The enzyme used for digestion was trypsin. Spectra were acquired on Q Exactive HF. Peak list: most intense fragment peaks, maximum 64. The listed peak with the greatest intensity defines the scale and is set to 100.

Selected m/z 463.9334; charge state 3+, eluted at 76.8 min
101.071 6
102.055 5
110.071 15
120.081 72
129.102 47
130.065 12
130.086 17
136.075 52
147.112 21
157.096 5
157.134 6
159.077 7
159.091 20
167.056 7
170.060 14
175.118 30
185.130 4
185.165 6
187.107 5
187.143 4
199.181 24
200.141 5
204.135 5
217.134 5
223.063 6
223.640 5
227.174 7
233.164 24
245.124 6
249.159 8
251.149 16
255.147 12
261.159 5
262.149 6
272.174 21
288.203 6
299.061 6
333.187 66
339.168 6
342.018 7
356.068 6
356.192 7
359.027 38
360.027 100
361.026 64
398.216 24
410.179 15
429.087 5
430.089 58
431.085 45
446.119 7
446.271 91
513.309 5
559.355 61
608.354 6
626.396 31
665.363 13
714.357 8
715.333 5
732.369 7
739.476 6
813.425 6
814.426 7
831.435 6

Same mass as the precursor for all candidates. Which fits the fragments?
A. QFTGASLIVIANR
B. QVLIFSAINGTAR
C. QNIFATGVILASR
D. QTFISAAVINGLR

QNIFATGVILASR, candidate C.

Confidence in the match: 0.99
Assignments: a1 at 101.071, Imm-F at 120.081, y1 at 175.118, y4++ at 223.640, y2-NH3 at 245.124, y2 at 262.149, y3 at 333.187, b3-NH3 at 339.168, b3 at 356.192, y4 at 446.271, y5 at 559.355, b7-H2O at 714.357, b7-NH3 at 715.333, b7 at 732.369, b8-H2O at 813.425, b8 at 831.435